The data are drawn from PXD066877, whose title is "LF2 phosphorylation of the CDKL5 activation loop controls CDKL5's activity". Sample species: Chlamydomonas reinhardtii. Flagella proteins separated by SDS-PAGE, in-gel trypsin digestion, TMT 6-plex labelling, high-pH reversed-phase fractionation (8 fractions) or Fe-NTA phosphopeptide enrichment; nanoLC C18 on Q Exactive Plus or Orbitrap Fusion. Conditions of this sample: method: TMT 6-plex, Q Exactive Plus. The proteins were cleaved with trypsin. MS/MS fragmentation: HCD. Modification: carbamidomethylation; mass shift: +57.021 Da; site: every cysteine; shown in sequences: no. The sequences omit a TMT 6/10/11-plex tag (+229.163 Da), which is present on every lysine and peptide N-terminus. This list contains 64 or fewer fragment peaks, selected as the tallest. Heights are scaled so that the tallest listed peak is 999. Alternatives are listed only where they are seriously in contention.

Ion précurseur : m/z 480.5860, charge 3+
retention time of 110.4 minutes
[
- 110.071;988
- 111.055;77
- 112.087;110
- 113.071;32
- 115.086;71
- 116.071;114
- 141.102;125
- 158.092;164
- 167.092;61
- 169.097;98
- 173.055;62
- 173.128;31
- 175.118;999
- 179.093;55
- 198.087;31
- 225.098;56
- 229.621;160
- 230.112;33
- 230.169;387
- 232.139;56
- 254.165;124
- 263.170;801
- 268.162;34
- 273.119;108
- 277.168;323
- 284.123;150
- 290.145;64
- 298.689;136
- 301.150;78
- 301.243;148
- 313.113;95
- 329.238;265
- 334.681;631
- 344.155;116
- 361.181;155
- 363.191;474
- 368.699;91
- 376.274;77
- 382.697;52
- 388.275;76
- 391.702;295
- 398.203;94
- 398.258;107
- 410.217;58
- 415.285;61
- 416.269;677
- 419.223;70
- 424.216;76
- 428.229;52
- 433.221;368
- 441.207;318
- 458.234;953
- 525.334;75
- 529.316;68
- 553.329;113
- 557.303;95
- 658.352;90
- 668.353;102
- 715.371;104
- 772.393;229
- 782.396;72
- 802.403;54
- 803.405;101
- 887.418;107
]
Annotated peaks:
  175.118 y1 +R
  290.145 y2 +D
  361.181 y3 +A
  458.234 y4 +P
  229.621 y4^2+
  557.303 y5 +V
  658.352 y6 +T
  715.371 y7 +G
  772.393 y8 +G
  887.418 y9 +D
  329.238 b1 +V
  416.269 b2 +S
  553.329 b3 +H
  277.168 b3^2+
  668.353 b4 +D
  334.681 b4^2+
  363.191 b5^2+ +G
  782.396 b6 +G
  391.702 b6^2+
  158.092 y1-NH3
  273.119 y2-NH3
  344.155 y3-NH3
  441.207 y4-NH3
  398.258 b2-H2O
  268.162 b3-H2O^2+
  382.697 b6-H2O^2+
  433.221 b7-H2O^2+
  301.243 a1
  388.275 a2
  525.334 a3
  141.102 internal PA-CO
  169.097 internal PA
  173.055 internal DG
  225.098 internal SH
  284.123 internal PAD
  110.071 imm H
  112.087 imm R-NH3
  230.169 tag ion
Suggested sequence: VSHDGGTVPADR [99%]
Chemical formula: C57[13C]4H99N18[15N]O21; Calculated monoisotopic mass: 1438.7367 Da; Precursor mass error: -0.4 ppm; Share of listed intensity explained: 78%; Bonds covered: 11 of 11; Taxon: Chlamydomonas reinhardtii; Observed mass: 1438.736 Da; Order taken from the database: none